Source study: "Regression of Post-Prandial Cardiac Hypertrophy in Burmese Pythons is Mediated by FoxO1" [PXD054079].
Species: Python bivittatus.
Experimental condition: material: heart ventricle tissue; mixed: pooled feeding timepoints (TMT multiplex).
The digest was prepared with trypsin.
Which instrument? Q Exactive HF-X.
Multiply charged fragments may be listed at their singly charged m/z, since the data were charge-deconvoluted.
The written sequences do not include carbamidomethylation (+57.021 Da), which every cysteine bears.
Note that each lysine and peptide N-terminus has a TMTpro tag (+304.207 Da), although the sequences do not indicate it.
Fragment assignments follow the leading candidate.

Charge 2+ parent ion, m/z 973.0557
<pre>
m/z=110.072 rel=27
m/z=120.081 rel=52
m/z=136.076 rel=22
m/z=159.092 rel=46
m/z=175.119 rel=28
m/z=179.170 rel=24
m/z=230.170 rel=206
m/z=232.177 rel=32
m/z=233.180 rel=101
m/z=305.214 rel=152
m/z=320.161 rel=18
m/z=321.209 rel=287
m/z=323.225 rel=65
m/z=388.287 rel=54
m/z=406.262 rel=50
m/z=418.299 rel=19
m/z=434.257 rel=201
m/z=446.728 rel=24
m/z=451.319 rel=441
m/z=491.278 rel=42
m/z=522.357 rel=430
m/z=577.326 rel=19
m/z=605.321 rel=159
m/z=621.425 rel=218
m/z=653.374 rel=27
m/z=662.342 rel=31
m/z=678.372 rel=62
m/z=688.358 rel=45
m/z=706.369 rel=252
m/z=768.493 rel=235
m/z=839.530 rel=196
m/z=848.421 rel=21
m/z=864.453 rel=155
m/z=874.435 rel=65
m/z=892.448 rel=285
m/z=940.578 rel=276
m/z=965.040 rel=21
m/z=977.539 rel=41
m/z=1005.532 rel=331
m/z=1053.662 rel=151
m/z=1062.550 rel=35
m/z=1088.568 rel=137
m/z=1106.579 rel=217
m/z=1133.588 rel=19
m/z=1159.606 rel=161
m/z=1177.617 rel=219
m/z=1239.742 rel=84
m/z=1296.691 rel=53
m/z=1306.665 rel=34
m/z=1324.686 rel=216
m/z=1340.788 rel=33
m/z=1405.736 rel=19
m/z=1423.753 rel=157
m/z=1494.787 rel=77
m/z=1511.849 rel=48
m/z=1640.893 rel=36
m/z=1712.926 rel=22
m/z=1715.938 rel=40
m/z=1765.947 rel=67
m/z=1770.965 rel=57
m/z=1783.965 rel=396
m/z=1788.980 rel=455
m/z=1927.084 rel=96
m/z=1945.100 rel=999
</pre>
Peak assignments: y1 = 451.319 | y2 = 522.357 | y3 = 621.425 | y4 = 768.493 | y5 = 839.530 | y6 = 940.578 | y7 = 1053.662 | y8 = 1239.742 | y9 = 1340.788 | y11 = 1511.849 | b1 = 434.257 | b2 = 491.278 | b3 = 605.321 | b4 = 706.369 | b5 = 892.448 | b6 = 1005.532 | b7 = 1106.579 | b8 = 1177.617 | b9 = 1324.686 | b10 = 1423.753 | b11 = 1494.787 | b4-H2O = 688.358 | b5-H2O = 874.435 | b7-H2O = 1088.568 | b8-H2O = 1159.606 | b9-H2O = 1306.665 | b10-H2O = 1405.736 | a1 = 406.262 | a3 = 577.326 | a4 = 678.372 | a5 = 864.453 | a6 = 977.539 | a9 = 1296.691 | parent = 1945.100 | internal TAF = 320.161 | imm F = 120.081 | imm W = 159.092 | whole tag = 305.214
Proposed sequence: EGNTWLTAFVAK
Reliability: 99%
Modifications: only the fixed ones | Precursor error: +0.1 ppm | Explained intensity: 74% | Bond coverage: 11 of 11 | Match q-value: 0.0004 | Protein: Alpha-2-macroglobulin-like protein 1 (LOC103063139, A0A9F5J6T7) | Location: 1033-1044 | Observed mass: 1944.097 Da | Order not shown by the fragments: none